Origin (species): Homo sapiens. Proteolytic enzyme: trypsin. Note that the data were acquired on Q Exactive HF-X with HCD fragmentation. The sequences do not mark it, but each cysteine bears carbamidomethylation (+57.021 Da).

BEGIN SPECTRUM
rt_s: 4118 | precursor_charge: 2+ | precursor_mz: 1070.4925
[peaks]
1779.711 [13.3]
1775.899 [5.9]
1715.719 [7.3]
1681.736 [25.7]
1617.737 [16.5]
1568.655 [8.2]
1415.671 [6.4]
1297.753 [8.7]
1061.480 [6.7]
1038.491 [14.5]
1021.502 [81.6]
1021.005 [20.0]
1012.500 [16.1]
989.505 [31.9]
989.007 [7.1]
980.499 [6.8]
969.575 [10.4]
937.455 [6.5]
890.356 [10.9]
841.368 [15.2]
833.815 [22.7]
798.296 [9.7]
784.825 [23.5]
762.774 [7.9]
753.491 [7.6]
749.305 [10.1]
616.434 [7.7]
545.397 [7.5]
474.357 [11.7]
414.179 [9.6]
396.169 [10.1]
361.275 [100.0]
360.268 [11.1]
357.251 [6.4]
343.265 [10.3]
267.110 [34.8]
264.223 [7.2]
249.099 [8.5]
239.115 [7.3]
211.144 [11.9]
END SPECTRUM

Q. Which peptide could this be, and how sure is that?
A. {"HEFM(+15.99)S(+79.97)DTNLSEHAAIPLK(+4.03)": 0.95}

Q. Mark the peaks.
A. y3 361.275 | parent-H3PO4²⁺ 1021.502 | b2 267.110 | b15-H3PO4 1681.736 | b14-H3PO4²⁺ 784.825 | b14²⁺ 833.815 | b15-H3PO4²⁺ 841.368 | parent-CH4SO²⁺ 1038.491 | b15 1779.711 | internal-IP 211.144 | y4 474.357 | b15²⁺ 890.356 | y9 969.575 | y3-H2O 343.265 | b13-H3PO4²⁺ 749.305 | b3-H2O 396.169 | b13²⁺ 798.296 | b3 414.179 | y12 1297.753 | b2-H2O 249.099 | b14-H3PO4 1568.655 | b12²⁺ 762.774 | y6 616.434 | y7 753.491 | y5 545.397 | b15-CH4SO 1715.719 | a2 239.115 | y2 264.223 | parent-H2O²⁺ 1061.480 | y16-H3PO4 1775.899

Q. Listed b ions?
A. b2, b3, b12, b13, b14 and b15.